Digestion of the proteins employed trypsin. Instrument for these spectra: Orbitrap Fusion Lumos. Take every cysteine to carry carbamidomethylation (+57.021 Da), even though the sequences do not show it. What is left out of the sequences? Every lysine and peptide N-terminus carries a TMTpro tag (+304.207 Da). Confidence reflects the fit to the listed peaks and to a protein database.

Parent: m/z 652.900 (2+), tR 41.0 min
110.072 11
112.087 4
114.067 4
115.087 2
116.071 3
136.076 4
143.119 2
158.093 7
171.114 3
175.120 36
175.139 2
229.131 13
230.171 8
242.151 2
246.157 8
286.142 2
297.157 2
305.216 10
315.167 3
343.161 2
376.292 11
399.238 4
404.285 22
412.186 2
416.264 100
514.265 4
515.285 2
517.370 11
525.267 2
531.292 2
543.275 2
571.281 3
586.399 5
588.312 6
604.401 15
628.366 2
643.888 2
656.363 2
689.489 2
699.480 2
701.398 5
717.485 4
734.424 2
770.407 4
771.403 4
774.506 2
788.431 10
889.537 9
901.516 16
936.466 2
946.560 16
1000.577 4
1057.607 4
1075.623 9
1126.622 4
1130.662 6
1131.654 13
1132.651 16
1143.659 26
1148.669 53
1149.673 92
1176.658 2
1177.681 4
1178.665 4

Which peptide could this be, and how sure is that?
VLSIGDGIAR
Match confidence: 99%

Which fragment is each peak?
112.087 -> Imm-R-NH3; 143.119 -> int IG-CO; 158.093 -> y(1)-NH3; 171.114 -> int IG; 175.120 -> y(1); 229.131 -> y(2)-NH3; 242.151 -> int GIA; 246.157 -> y(2); 286.142 -> int IGD; 305.216 -> cleaved tag; 343.161 -> int IGDG; 376.292 -> a(1); 399.238 -> y(4)-NH3; 404.285 -> b(1); 416.264 -> y(4); 514.265 -> y(5)-NH3; 517.370 -> b(2); 531.292 -> y(5); 571.281 -> y(6)-NH3; 588.312 -> y(6); 604.401 -> b(3); 643.888 -> precursor-H2O++; 689.489 -> a(4); 699.480 -> b(4)-H2O; 701.398 -> y(7); 717.485 -> b(4); 771.403 -> y(8)-NH3; 774.506 -> b(5); 788.431 -> y(8); 889.537 -> b(6); 901.516 -> y(9); 946.560 -> b(7)

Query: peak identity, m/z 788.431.
Identity of m/z 788.431: y(8) - the last 8 residues (SIGDGIAR), charge 1+.

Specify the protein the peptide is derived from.
ATP synthase F(1) complex subunit alpha, mitochondrial (Atp5f1a, Q03265), residues 74 to 83.

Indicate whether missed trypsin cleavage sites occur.
It has none.